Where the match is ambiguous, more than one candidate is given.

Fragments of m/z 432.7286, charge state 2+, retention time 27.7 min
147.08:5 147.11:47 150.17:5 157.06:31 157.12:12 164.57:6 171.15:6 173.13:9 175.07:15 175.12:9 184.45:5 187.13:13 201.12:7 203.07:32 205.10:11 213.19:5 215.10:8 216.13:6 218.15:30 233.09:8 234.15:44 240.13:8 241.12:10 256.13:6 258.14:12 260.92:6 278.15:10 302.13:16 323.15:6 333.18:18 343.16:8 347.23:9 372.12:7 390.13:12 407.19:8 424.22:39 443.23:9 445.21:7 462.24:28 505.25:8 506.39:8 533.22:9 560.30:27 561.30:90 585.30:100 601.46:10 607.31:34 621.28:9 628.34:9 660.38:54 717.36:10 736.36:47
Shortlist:
1. KEMEISK	high
Formula: C36H65N9O13S | Theoretical neutral mass: 863.4423 Da | Precursor mass error: +0.5 ppm | Explained intensity: 29% | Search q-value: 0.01 | Order not fixed by the main ion series: M3-E4
Peak labels: 147.11 = y1 | 234.15 = y2 | 347.23 = y3 | 607.31 = y5 | 736.36 = y6 | 258.14 = b2 | 216.13 = y2-H2O | 240.13 = b2-H2O | 241.12 = b2-NH3 | 424.22 = precursor-NH3^2 | 372.12 = int(EME-H2O) | 390.13 = int(EME)

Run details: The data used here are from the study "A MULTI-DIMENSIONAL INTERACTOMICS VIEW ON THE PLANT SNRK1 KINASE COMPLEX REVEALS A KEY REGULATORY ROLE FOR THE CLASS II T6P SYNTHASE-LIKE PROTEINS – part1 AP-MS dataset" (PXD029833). Organism of origin: Arabidopsis thaliana. Enzyme: trypsin.